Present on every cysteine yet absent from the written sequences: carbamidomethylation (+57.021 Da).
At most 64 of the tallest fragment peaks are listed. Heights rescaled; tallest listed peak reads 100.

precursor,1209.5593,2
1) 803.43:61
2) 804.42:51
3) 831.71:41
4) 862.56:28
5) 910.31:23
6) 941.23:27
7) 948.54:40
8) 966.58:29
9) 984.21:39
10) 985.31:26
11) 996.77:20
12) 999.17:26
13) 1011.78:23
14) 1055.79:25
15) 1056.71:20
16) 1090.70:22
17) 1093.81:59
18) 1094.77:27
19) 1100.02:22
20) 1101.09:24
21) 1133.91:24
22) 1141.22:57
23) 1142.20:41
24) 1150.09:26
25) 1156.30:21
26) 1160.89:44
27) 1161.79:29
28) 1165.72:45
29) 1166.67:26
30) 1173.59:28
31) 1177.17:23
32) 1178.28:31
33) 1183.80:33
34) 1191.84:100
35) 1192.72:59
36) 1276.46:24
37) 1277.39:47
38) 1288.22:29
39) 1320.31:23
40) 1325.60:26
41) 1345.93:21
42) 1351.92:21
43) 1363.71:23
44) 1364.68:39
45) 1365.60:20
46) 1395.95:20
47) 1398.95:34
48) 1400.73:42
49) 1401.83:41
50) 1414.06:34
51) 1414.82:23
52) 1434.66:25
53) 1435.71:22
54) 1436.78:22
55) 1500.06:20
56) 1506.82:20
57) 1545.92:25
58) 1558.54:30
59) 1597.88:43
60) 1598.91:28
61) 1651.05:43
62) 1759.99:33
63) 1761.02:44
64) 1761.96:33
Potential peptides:
#1 ALEALAAESGAASGSETVGGN(+0.98)GNGGGGR (confidence 0.30)
#2 ALEALAAESGAASGSETVGGNGN(+0.98)GGGGR (confidence 0.25)
Identified fragments (first sequence):
1) 803.43:61 ?
2) 804.42:51 ?
3) 831.71:41 ?
4) 862.56:28 ?
5) 910.31:23 ?
6) 941.23:27 ?
7) 948.54:40 ?
8) 966.58:29 ?
9) 984.21:39 b11
10) 985.31:26 b11 isotope
11) 996.77:20 ?
12) 999.17:26 ?
13) 1011.78:23 ?
14) 1055.79:25 ?
15) 1056.71:20 ?
16) 1090.70:22 ?
17) 1093.81:59 ?
18) 1094.77:27 ?
19) 1100.02:22 ?
20) 1101.09:24 ?
21) 1133.91:24 ?
22) 1141.22:57 ?
23) 1142.20:41 ?
24) 1150.09:26 ?
25) 1156.30:21 ?
26) 1160.89:44 ?
27) 1161.79:29 ?
28) 1165.72:45 ?
29) 1166.67:26 ?
30) 1173.59:28 ?
31) 1177.17:23 ?
32) 1178.28:31 ?
33) 1183.80:33 ?
34) 1191.84:100 ?
35) 1192.72:59 ?
36) 1276.46:24 y15
37) 1277.39:47 ?
38) 1288.22:29 ?
39) 1320.31:23 ?
40) 1325.60:26 ?
41) 1345.93:21 ?
42) 1351.92:21 ?
43) 1363.71:23 ?
44) 1364.68:39 ?
45) 1365.60:20 ?
46) 1395.95:20 ?
47) 1398.95:34 ?
48) 1400.73:42 ?
49) 1401.83:41 ?
50) 1414.06:34 ?
51) 1414.82:23 ?
52) 1434.66:25 ?
53) 1435.71:22 ?
54) 1436.78:22 ?
55) 1500.06:20 ?
56) 1506.82:20 ?
57) 1545.92:25 ?
58) 1558.54:30 ?
59) 1597.88:43 ?
60) 1598.91:28 ?
61) 1651.05:43 ?
62) 1759.99:33 ?
63) 1761.02:44 ?
64) 1761.96:33 ?

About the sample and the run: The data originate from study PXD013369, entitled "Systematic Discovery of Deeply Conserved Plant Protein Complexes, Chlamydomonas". Taxonomy: Chlamydomonas reinhardtii. Co-fractionation mass spectrometry (CF-MS) of Chlamydomonas reinhardtii native protein extracts, used to find conserved plant protein complexes. Whole-organism extract of strain UTEX 90 was separated by size exclusion and by ion exchange chromatography. An attempted nuclear extract of the cell-wall-less strain UTEX 2337 was separated by size exclusion. Each fraction was analysed by LC-MS/MS. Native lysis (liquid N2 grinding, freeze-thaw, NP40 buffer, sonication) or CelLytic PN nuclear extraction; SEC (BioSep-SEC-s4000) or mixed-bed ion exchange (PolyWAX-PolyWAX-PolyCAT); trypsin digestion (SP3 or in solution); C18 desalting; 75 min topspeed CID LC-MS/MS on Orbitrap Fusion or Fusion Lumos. Sample conditions: run type: fraction series; strain: UTEX 2337 (cell wall-less); material: whole cells; extract: nuclear extract (CelLytic PN kit); method: size exclusion fractionation (BioSep-SEC-s4000), Orbitrap Fusion; fraction: 27. The peptides result from digestion with trypsin. Fragment m/z values are accurate only to about 0.5.